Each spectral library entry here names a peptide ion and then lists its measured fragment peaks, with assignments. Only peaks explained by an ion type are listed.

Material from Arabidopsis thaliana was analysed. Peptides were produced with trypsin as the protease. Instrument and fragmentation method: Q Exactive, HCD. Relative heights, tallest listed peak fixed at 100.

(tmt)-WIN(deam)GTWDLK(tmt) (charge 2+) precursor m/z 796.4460
230.170; 100 = whole tag
489.359; 83 = y2
644.360; 77 = b3
948.534; 68 = y6
1103.534; 57 = b7
416.249; 56 = b1
376.275; 39 = y1
1063.562; 30 = y7
1176.646; 27 = y8
529.332; 23 = b2
388.253; 18 = a1
790.465; 17 = y4
604.385; 16 = y3
774.436; 14 = a5
1216.622; 14 = b8
802.431; 13 = b5
787.445; 12 = precursor-H2O(2+)
988.510; 10 = b6
701.383; 7 = b4
891.510; 7 = y5
501.339; 6 = a2
960.515; 5 = a6
930.524; 4 = y6-H2O
1085.527; 3 = b7-H2O
1046.551; 3 = y7-H2O isotope
1045.554; 3 = y7-H2O
970.499; 3 = b6-H2O
P(correct): 0.99